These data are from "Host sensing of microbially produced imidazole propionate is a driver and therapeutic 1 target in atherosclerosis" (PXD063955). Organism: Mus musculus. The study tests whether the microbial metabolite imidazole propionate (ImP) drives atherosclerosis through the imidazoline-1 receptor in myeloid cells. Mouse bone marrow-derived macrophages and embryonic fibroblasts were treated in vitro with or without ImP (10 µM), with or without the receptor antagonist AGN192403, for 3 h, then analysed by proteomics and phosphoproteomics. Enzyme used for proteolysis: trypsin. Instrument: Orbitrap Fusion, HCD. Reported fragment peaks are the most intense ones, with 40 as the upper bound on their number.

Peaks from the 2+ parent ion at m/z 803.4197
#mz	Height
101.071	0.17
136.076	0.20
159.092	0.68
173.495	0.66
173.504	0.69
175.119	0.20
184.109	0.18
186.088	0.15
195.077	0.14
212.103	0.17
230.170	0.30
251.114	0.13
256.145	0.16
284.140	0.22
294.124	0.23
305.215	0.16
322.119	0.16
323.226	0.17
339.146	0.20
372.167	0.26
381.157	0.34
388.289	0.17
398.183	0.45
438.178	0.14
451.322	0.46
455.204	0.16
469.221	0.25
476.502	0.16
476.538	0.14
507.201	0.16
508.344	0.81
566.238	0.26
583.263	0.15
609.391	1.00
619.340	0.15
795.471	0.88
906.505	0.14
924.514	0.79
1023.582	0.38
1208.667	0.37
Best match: NPWGQVEWTGK(tmtpro)
Chance of being right: 99%
Chemical formula: C68[13C]7H109N17[15N]2O20 | Monoisotopic mass: 1604.8272 Da | Backbone bonds with an ion: 9 of 10 | Neutral mass: 1604.825 Da | Order not fixed by the main ion series: N1-P2
Interpreted peaks: 101.071 = imm(Q); 159.092 = imm(W); 184.109 = a2; 186.088 = GQ internal; 195.077 = b2-17; 212.103 = b2; 256.145 = PW-28 internal; 284.140 = PW internal; 305.215 = tag ion; 372.167 = WGQ internal; 381.157 = b3-17; 398.183 = b3; 438.178 = b4-17; 451.322 = y1; 455.204 = b4; 469.221 = PWGQ internal; 508.344 = y2; 566.238 = b5-17; 583.263 = b5; 609.391 = y3; 795.471 = y4; 906.505 = y5-18; 924.514 = y5; 1023.582 = y6; 1208.667 = y8